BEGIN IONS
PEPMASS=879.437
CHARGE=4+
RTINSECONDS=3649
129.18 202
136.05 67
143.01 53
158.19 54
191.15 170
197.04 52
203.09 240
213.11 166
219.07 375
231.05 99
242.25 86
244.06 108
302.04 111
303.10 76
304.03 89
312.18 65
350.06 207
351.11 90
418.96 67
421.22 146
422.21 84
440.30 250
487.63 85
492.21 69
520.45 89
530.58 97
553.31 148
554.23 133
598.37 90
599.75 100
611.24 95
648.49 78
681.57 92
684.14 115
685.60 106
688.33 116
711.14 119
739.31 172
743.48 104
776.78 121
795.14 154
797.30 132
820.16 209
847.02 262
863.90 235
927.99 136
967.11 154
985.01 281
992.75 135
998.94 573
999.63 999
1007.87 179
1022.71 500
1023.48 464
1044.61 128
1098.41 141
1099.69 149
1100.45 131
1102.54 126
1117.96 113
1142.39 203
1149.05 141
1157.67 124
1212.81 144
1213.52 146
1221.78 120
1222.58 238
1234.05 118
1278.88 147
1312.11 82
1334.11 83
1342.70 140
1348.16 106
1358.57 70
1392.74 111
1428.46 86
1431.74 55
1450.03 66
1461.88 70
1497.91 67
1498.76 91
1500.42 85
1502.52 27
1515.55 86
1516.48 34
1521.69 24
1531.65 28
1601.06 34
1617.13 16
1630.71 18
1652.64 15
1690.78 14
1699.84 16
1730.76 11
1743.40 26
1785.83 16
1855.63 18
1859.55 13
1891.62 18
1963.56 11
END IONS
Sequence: FAMVAPDVQIEDGKGTILISSEAGETDANNHRK at M+1 (75%)
Precursor neutral mass: 3513.719 Da (M+1 peak)
Explained peaks:
191.15: a2
219.07: b2
350.06: b3
421.22: a4
440.30: y3
492.21: a5
739.31: y6
927.99: y17(2+)
998.94: y28(3+)
999.63: b19(2+)
1022.71: y29(3+)
1099.69: y21(2+)
1221.78: y23(2+)
1428.46: y13
1497.91: y28(2+)
1515.55: y14
1516.48: y14 iso1

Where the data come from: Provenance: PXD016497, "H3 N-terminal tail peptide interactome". Origin (species): Xenopus laevis. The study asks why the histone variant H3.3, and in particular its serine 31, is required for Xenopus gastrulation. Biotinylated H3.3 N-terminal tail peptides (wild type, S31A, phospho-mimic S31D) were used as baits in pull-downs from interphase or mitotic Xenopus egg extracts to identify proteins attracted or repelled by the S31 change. Conditions of this sample: material: egg extract; extract: biotinylated H3.3 N-terminal tail peptide pull-down, streptavidin beads. The protease here was trypsin. Acquisition: HCD on Orbitrap Fusion. MS2 resolution: low (0.5 m/z tolerance).